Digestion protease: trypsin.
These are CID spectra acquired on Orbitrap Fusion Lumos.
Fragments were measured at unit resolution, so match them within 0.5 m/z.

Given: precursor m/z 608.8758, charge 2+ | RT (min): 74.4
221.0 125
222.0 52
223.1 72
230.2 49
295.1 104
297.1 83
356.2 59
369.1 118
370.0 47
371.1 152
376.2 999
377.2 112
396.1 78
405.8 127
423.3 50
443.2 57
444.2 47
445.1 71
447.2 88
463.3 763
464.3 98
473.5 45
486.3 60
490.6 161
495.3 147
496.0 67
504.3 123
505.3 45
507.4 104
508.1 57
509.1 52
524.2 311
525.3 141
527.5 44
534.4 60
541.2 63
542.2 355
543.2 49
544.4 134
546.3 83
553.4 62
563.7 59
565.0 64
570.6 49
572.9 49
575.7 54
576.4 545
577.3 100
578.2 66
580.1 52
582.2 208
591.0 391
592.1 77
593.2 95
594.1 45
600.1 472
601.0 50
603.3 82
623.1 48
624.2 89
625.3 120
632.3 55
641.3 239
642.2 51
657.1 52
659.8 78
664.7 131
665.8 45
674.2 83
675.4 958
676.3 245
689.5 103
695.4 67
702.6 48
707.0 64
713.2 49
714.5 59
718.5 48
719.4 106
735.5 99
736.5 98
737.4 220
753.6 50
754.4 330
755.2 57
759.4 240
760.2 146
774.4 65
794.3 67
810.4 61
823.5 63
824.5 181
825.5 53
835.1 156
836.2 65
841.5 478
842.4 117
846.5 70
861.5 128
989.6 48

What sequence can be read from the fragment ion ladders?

Neutral mass 1215.737 Da (precursor m/z 608.8758, 2+).

Take water plus a proton (19.018) as the start and read the y series from the C-terminus:
y1 376.2: +357.2 = K(+229.16)
y2 463.3: +87.1 = S
y3 576.4: +113.1 = L/I
y4 675.4: +99.0 = V
y5 774.4: +99.0 = V
y6 861.5: +87.1 = S
y7 989.6: +128.1 = Q
Between the last y ion and the whole peptide (MH+): 227.1 = a gap consistent with A + R, or L/I + N, or Q + V

Beginning at a proton (1.007), read the b ions from the N-terminus:
b? 356.2: +355.2 = an unresolved gap
b? 443.2: +87.0 = S
b? 542.2: +99.0 = V
b? 641.3: +99.1 = V
b? 754.4: +113.1 = L/I
b? 841.5: +87.1 = S
Subtracting water and the last b ion from MH+: 357.2 = K(+229.16)

So far the sequence reads [227.1 Da]QSVVLSK[TMT6plex], with masses in place of the unread parts. Each L may be isoleucine.

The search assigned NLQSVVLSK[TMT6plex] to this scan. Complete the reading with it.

227.1 Da is NL, whose residues add up to 227.127.
Total: 1215.739 Da calculated, 1215.737 Da from the precursor.

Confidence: firm
Interpreted peaks: 356.2 b3, 376.2 y1, 377.2 y1+i, 443.2 b4, 463.3 y2, 464.3 y2+i, 495.3 y7(2+), 524.2 b5-H2O, 542.2 b5, 543.2 b5+i, 576.4 y3, 577.3 y3+i, 600.1 p-H2O(2+), 624.2 b6-NH3, 641.3 b6, 642.2 b6+i, 675.4 y4, 676.3 y4+i, 737.4 b7-NH3, 754.4 b7, 755.2 b7+i, 774.4 y5, 823.5 b8-H2O, 824.5 b8-NH3, 825.5 b8-NH3+i, 841.5 b8, 842.4 b8+i, 861.5 y6, 989.6 y7